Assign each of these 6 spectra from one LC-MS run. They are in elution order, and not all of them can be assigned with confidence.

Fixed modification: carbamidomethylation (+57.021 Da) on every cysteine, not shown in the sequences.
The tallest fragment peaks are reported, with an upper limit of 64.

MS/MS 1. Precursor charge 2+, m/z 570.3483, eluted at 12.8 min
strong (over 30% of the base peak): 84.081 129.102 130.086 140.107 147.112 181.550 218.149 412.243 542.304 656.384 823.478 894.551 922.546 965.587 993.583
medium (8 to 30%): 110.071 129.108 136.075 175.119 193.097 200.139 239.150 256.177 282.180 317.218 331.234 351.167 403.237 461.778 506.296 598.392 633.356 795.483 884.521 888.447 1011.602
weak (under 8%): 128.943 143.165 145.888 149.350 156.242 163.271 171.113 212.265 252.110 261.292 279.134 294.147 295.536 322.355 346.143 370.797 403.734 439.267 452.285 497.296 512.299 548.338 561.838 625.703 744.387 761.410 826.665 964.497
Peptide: VRGQTPK[Propionyl]VAK
Confidence: 90%
Elemental formula: C50H90N16O14
Monoisotopic mass: 1138.6822 Da
Annotated peaks: 147.11 = y1 +K | 218.15 = y2 +A | 317.22 = y3 +V | 598.39 = y5 +PK[Propionyl] | 884.52 = y8 +GQT | 256.18 = b2 +VR | 542.30 = b5 +GQT | 823.48 = b7 +PK[Propionyl] | 412.24 = b7²⁺ | 922.55 = b8 +V | 461.78 = b8²⁺ | 993.58 = b9 +A | 497.30 = b9²⁺ | 129.10 = y1-H2O | 130.09 = y1-NH3 | 200.14 = y2-H2O | 512.30 = y9-NH3²⁺ | 239.15 = b2-NH3 | 403.24 = b7-H2O²⁺ | 403.73 = b7-NH3²⁺ | 795.48 = a7 | 894.55 = a8 | 965.59 = a9 | 561.84 = precursor-NH3²⁺ | 171.11 = int. VA | 282.18 = int. PK[Propionyl] | 452.29 = int. PK[Propionyl]VA | 84.08 = imm. K-NH3

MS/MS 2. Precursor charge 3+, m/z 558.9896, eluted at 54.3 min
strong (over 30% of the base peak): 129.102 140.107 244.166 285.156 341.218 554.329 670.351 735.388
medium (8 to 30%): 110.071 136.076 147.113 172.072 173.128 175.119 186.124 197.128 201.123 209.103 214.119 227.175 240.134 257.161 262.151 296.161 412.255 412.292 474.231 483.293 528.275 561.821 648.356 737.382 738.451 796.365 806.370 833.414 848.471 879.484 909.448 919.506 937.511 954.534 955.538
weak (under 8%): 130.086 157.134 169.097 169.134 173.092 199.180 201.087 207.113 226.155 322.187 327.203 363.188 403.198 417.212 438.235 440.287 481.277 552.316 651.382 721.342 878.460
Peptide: VPAQK[Propionyl]ATGQK[Propionyl]AAPAPK
Confidence: 80%
Other candidates: none of these, probability 20%
Annotated peaks: 147.11 = y1 +K | 244.17 = y2 +P | 412.26 = y4 +PA | 483.29 = y5 +A | 554.33 = y6 +A | 738.45 = y7 +K[Propionyl] | 197.13 = b2 +VP | 651.38 = b6 | 937.51 = b9 +TGQ | 129.10 = y1-H2O | 130.09 = y1-NH3 | 226.16 = y2-H2O | 919.51 = b9-H2O | 552.32 = b10-H2O²⁺ | 169.13 = a2 | 240.13 = int. AAP | 327.20 = int. K[Propionyl]AA | 481.28 = int. PAQK[Propionyl]

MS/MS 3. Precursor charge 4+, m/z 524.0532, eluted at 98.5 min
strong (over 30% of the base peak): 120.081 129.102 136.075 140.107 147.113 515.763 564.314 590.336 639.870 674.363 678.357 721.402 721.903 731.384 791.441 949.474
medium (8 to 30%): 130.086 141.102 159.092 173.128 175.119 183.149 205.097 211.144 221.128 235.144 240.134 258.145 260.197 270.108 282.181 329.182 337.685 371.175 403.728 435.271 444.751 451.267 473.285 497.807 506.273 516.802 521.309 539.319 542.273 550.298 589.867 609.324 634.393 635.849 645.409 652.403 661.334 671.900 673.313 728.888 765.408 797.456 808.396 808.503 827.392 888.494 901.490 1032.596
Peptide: EKPLALYVFSHNHK[Propionyl]LIK
Confidence: 85%
Other candidates: none of these, probability 15%
Elemental formula: C100H157N25O24
Monoisotopic mass: 2092.1833 Da
Annotated peaks: 147.11 = y1 +K | 260.20 = y2 +I | 808.50 = y6 | 473.29 = y7²⁺ +H | 1032.60 = y8 +S | 516.80 = y8²⁺ | 590.34 = y9²⁺ +F | 639.87 = y10²⁺ +V | 721.40 = y11²⁺ +Y | 258.15 = b2 +EK | 539.32 = b5 +PLA | 652.40 = b6 +L | 129.10 = y1-H2O | 130.09 = y1-NH3 | 240.13 = b2-H2O | 521.31 = b5-H2O | 634.39 = b6-H2O | 797.46 = b7-H2O | 282.18 = int. PLA | 435.27 = int. HK[Propionyl]L | 120.08 = imm. F | 136.08 = imm. Y | 721.90 = y11²⁺+i

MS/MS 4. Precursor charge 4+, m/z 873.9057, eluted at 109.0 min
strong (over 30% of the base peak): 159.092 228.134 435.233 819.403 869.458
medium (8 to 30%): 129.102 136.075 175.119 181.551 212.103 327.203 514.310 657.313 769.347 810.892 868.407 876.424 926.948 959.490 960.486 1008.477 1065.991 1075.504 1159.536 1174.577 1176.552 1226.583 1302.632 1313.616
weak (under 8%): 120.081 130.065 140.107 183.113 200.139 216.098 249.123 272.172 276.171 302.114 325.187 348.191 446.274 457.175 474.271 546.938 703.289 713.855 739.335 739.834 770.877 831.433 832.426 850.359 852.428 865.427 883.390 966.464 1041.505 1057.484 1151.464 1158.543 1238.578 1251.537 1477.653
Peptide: LNVFKN[Deamidated]DQDTWDYTNPNLSGQGDPGSNPNKR
Confidence: 75%
Other candidates: LNVFKNDQ[Deamidated]DTWDYTNPNLSGQGDPGSNPNKR, probability 15%
Positional isomers that this scan does not fully resolve.
Annotated peaks, taking the likeliest candidate: 175.12 = y1 +R | 514.31 = y4 +PNK | 869.46 = y8 | 435.23 = y8²⁺ | 1041.51 = y10 +GD | 1226.58 = y12 +GQ | 1313.62 = y13 +S | 657.31 = y13²⁺ | 713.86 = y14²⁺ +L | 770.88 = y15²⁺ +N | 819.40 = y16²⁺ +P | 876.42 = y17²⁺ +N | 926.95 = y18²⁺ +T | 1008.48 = y19²⁺ +Y | 1065.99 = y20²⁺ +D | 228.13 = b2 +LN | 327.20 = b3 +V | 474.27 = b4 +F | 832.43 = b7 +KN[Deamidated]D | 960.49 = b8 +Q | 1075.50 = b9 +D | 1176.55 = b10 +T | 1477.65 = b12 +WD | 739.34 = b12²⁺ | 852.43 = y8-NH3 | 810.89 = y16-NH3²⁺ | 1158.54 = b10-H2O | 1159.54 = b10-NH3 | 200.14 = a2 | 446.27 = a4 | 212.10 = int. NP | 216.10 = int. TN | 276.17 = int. FK | 302.11 = int. WD | 325.19 = int. PNL | 120.08 = imm. F | 136.08 = imm. Y | 159.09 = imm. W | 739.83 = b12²⁺+i

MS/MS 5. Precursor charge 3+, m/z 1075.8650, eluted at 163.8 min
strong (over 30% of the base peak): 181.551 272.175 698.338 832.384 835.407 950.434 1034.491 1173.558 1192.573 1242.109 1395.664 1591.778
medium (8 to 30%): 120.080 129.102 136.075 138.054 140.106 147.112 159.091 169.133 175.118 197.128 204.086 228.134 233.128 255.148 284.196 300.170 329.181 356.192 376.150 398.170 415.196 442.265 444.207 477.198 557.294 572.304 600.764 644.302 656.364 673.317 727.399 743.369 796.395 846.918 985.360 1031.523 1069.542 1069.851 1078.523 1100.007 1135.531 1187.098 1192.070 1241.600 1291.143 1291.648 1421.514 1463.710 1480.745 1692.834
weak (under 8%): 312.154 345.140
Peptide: WIDTQVVLALPYDTPVPGYM[Oxidation]NNTVNTMR picked at isotope +1
Confidence: 85%
Other candidates: none of these, probability 15%
Elemental formula: C144H222N36O44S2
Monoisotopic mass: 3223.5682 Da
Annotated peaks: 175.12 = y1 +R | 835.41 = y7 | 1100.01 = y19²⁺ | 1135.53 = y20²⁺ +A | 1192.07 = y21²⁺ +L | 1241.60 = y22²⁺ +V | 1291.14 = y23²⁺ +V | 300.17 = b2 +WI | 415.20 = b3 +D | 644.30 = b5 +TQ | 743.37 = b6 +V | 272.18 = a2 | 1069.85 = precursor-NH3³⁺ | 284.20 = int. VLA | 329.18 = int. TQV | 345.14 = int. DTQ | 376.15 = int. PYD | 444.21 = int. DTQV | 477.20 = int. PYDT | 673.32 = int. PYDTPV | 136.08 = imm. Y | 159.09 = imm. W | 1192.57 = y21²⁺+i | 1242.11 = y22²⁺+i | 1291.65 = y23²⁺+i

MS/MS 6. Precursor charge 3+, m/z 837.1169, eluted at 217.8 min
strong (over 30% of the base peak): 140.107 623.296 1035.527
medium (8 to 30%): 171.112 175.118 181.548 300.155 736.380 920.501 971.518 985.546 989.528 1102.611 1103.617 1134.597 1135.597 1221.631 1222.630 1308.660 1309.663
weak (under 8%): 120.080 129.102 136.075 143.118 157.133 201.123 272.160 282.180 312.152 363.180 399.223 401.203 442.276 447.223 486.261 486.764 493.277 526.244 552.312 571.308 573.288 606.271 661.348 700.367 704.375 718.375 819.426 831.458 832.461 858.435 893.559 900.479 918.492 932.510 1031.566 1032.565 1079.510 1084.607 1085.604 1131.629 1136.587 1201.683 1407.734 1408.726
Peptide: AVTDK[Propionyl]FLSAIVSSVDK[Propionyl]IPYGMR
Confidence: 90%
Elemental formula: C114H185N27O34S
Monoisotopic mass: 2508.3298 Da
Annotated peaks: 175.12 = y1 +R | 363.18 = y3 +GM | 526.24 = y4 +Y | 623.30 = y5 +P | 312.15 = y5²⁺ | 736.38 = y6 +I | 920.50 = y7 +K[Propionyl] | 1035.53 = y8 +D | 1134.60 = y9 +V | 1221.63 = y10 +S | 1308.66 = y11 +S | 1407.73 = y12 +V | 704.38 = y12²⁺ | 171.11 = b2 +AV | 272.16 = b3 +T | 571.31 = b5 +DK[Propionyl] | 718.38 = b6 +F | 831.46 = b7 +L | 918.49 = b8 +S | 989.53 = b9 +A | 1102.61 = b10 +I | 1201.68 = b11 +V | 606.27 = y5-NH3 | 700.37 = b6-H2O | 900.48 = b8-H2O | 971.52 = b9-H2O | 486.26 = b9-H2O²⁺ | 1084.61 = b10-H2O | 143.12 = a2 | 201.12 = int. VT | 300.16 = int. DK[Propionyl] | 399.22 = int. VDK[Propionyl] | 401.20 = int. TDK[Propionyl] | 447.22 = int. DK[Propionyl]F | 120.08 = imm. F | 136.08 = imm. Y | 486.76 = b9-H2O²⁺+i | 832.46 = b7+i | 1085.60 = b10-H2O+i | 1103.62 = b10+i | 1135.60 = y9+i | 1222.63 = y10+i | 1408.73 = y12+i

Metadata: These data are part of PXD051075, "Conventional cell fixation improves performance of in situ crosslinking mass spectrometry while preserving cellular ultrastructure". The study covers Escherichia coli and Homo sapiens. Sample details: strain: A549; material: cells; treatment: 4% formaldehyde fixation; dose: 1 mM labeling reagent; time: 30 min labeling; medium: Ham's F-12K with 10% FBS. Digest: trypsin. For these measurements the instrument was Orbitrap Eclipse and fragmentation was done by HCD.